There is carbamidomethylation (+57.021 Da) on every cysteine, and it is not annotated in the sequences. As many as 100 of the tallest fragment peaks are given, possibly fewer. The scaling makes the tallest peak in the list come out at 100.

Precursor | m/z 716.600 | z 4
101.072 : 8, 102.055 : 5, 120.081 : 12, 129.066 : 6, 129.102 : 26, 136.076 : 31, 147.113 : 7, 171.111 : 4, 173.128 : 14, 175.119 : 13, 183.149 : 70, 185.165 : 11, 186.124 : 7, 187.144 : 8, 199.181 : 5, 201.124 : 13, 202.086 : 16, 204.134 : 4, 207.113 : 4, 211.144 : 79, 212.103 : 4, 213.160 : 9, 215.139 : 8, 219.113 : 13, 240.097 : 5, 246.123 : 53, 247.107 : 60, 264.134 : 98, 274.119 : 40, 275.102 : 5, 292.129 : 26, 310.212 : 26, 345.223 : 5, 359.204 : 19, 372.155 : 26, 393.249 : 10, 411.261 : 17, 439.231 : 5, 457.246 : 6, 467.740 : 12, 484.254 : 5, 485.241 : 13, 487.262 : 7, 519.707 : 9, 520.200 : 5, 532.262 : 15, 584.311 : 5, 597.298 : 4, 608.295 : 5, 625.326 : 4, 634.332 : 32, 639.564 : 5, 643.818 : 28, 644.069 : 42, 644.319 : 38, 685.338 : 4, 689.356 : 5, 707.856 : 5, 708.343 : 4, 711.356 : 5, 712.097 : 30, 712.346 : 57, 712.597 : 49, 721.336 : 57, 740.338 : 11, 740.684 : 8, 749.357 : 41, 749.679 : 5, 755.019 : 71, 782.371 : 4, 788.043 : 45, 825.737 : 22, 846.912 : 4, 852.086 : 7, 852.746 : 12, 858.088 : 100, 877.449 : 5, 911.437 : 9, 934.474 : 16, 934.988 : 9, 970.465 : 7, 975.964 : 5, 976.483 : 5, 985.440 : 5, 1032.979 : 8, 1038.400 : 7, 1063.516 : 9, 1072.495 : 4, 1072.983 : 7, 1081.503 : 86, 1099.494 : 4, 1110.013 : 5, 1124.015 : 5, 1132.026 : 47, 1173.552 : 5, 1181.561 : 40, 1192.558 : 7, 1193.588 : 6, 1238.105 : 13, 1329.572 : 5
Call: QYPLVTPNEERNVMEEGKDFQPSR
Match confidence: 99%
Competing matches: -
Mods: none
Chemical formula: C123H191N35O42S
Backbone bonds with an ion: 18 of 23
Protein: Coatomer subunit beta' (COPB2, P35606)
Location: 823-846
Species: Homo sapiens
Residues whose order the peaks leave open: Q1-Y2, R11-M14, P22-S23
Peak annotations:
  101.072 a1
  102.055 imm E
  120.081 imm F
  136.076 imm Y
  173.128 internal-VT-CO
  175.119 y1
  183.149 internal-PL-CO
  185.165 internal-LV-CO
  186.124 internal-GK
  201.124 internal-VT
  211.144 internal-PL
  212.103 internal-PN
  213.160 internal-LV
  264.134 a2
  274.119 b2-H2O
  275.102 b2-NH3
  292.129 b2
  310.212 internal-PLV
  359.204 y3
  372.155 b3-NH3
  411.261 internal-PLVT
  439.231 y7++
  467.740 y8++
  484.254 b4-H2O
  485.241 b4-NH3
  487.262 y4
  532.262 y9++
  584.311 b5-NH3
  634.332 y5
  643.818 y22++++
  644.069 y22++++ isotope
  644.319 y22++++ 2nd isotope
  712.097 precursor-H2O++++
  712.346 precursor-NH3++++
  712.597 precursor-NH3++++ isotope
  721.336 y18+++
  740.338 internal-PNEERN
  749.357 y6
  755.019 y19+++
  788.043 y20+++
  825.737 y21+++
  846.912 y14++
  858.088 y22+++
  877.449 y7
  911.437 y15++
  934.474 y8
  975.964 y16++
  1032.979 y17++
  1063.516 y9
  1072.495 y18-H2O++
  1072.983 y18-NH3++
  1081.503 y18++
  1132.026 y19++
  1181.561 y20++
  1192.558 y10
  1238.105 y21++

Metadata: The origin of the sample is Homo sapiens. Conditions of this sample: strain: HCC1937; material: cells; extract: HLA class I bound peptides (immunoprecipitation); method: Q Exactive. Precursors were fragmented using HCD.